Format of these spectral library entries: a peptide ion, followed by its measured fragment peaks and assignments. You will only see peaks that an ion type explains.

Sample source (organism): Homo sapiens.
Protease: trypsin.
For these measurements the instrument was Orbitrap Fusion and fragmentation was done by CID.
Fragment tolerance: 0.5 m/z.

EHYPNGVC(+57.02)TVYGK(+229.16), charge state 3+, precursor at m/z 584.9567
#1 (376.18 | 17) <y1+>
#2 (433.25 | 40) <y2+>
#3 (570.44 | 71) <b10-H2O++>
#4 (596.30 | 100) <y3+>
#5 (660.98 | 56) <b11++>
#6 (689.47 | 18) <b12++>
#7 (695.29 | 10) <y4+>
#8 (743.89 | 76) <y11++>
#9 (1157.33 | 11) <b10+>
Reliability: secure

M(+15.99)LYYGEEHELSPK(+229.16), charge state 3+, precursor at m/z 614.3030
#1 (233.06 | 26) <a2+>
#2 (237.28 | 22) <y2++>
#3 (376.24 | 27) <y1+>
#4 (424.19 | 42) <b3+>
#5 (473.27 | 78) <y2+>
#6 (543.29 | 29) <y3-NH3+>
#7 (560.32 | 29) <y3+>
#8 (587.23 | 28) <b4+>
#9 (599.32 | 32) <y8++>
#10 (608.34 | 30) <p-H2O+++>
#11 (627.90 | 50) <y9++>
#12 (641.28 | 48) <b10++>
#13 (673.43 | 26) <y4+>
#14 (684.77 | 74) <b11++>
#15 (709.50 | 91) <y10++>
#16 (755.29 | 18) <b6-H2O+>
#17 (773.36 | 26) <b6+>
#18 (790.76 | 100) <y11++>
Reliability: secure

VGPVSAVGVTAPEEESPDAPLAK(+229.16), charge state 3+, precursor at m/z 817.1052
#1 (329.16 | 26) <y4++>
#2 (376.20 | 28) <y1+>
#3 (447.24 | 17) <y2+>
#4 (514.31 | 22) <y8++>
#5 (560.28 | 14) <y3+>
#6 (610.31 | 23) <b7+>
#7 (657.40 | 98) <y4+>
#8 (658.43 | 20) <y4+ 13C>
#9 (728.45 | 13) <y5+>
#10 (755.42 | 36) <b16++>
#11 (756.42 | 91) <y12++>
#12 (766.30 | 72) <b9+>
#13 (791.74 | 43) <y13++>
#14 (842.43 | 100) <y14++>
#15 (849.45 | 12) <b10-H2O+>
#16 (867.45 | 28) <b10+>
#17 (896.96 | 32) <b19++>
#18 (920.40 | 46) <y16++>
#19 (938.48 | 59) <b11+>
#20 (939.54 | 24) <b11+ 13C>
#21 (940.48 | 33) <y7+>
#22 (941.48 | 15) <y7+ 13C>
#23 (1027.49 | 23) <y8+>
#24 (1028.58 | 13) <y8+ 13C>
#25 (1037.61 | 30) <b22++>
#26 (1422.64 | 12) <b15+>
#27 (1509.58 | 33) <b16+>
#28 (1510.73 | 14) <b16+ 13C>
#29 (1792.81 | 18) <b19+>
Reliability: secure

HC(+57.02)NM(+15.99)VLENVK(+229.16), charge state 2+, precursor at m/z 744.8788
#1 (298.05 | 60) <b2+>
#2 (376.25 | 100) <y1+>
#3 (394.06 | 35) <b3-H2O+>
#4 (475.33 | 43) <y2+>
#5 (559.20 | 30) <b4+>
#6 (589.29 | 81) <y3+>
#7 (658.18 | 55) <b5+>
#8 (700.33 | 38) <y4-H2O+>
#9 (718.37 | 82) <y4+>
#10 (735.63 | 68) <p-H2O++>
#11 (771.30 | 36) <b6+>
#12 (831.39 | 87) <y5+>
#13 (900.22 | 82) <b7+>
#14 (930.48 | 46) <y6+>
#15 (1113.36 | 49) <b9+>
#16 (1191.66 | 76) <y8+>
Reliability: secure

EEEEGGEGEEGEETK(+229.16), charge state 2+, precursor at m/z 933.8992
#1 (370.12 | 16) <b3-H2O+>
#2 (376.25 | 32) <y1+>
#3 (477.20 | 49) <y2+>
#4 (478.39 | 19) <y2+ 13C>
#5 (499.03 | 18) <b4-H2O+>
#6 (517.05 | 16) <b4+>
#7 (574.22 | 16) <b5+>
#8 (606.46 | 46) <y3+>
#9 (613.17 | 28) <b6-H2O+>
#10 (631.10 | 18) <b6+>
#11 (675.78 | 23) <y11++>
#12 (735.38 | 25) <y4+>
#13 (740.33 | 21) <y12++>
#14 (742.15 | 33) <b7-H2O+>
#15 (760.27 | 24) <b7+>
#16 (792.34 | 70) <y5+>
#17 (799.30 | 17) <b8-H2O+>
#18 (921.31 | 71) <y6+>
#19 (922.42 | 17) <y6+ 13C>
#20 (1032.44 | 19) <y7-H2O+>
#21 (1050.56 | 29) <y7+>
#22 (1075.26 | 40) <b10+>
#23 (1089.46 | 25) <y8-H2O+>
#24 (1107.45 | 100) <y8+>
#25 (1108.35 | 19) <y8+ 13C>
#26 (1236.46 | 27) <y9+>
#27 (1261.37 | 33) <b12+>
#28 (1275.48 | 18) <y10-H2O+>
#29 (1293.56 | 40) <y10+>
#30 (1350.55 | 48) <y11+>
#31 (1372.38 | 20) <b13-H2O+>
#32 (1390.39 | 20) <b13+>
#33 (1391.48 | 18) <b13+ 13C>
#34 (1479.55 | 22) <y12+>
#35 (1491.45 | 28) <b14+>
Reliability: secure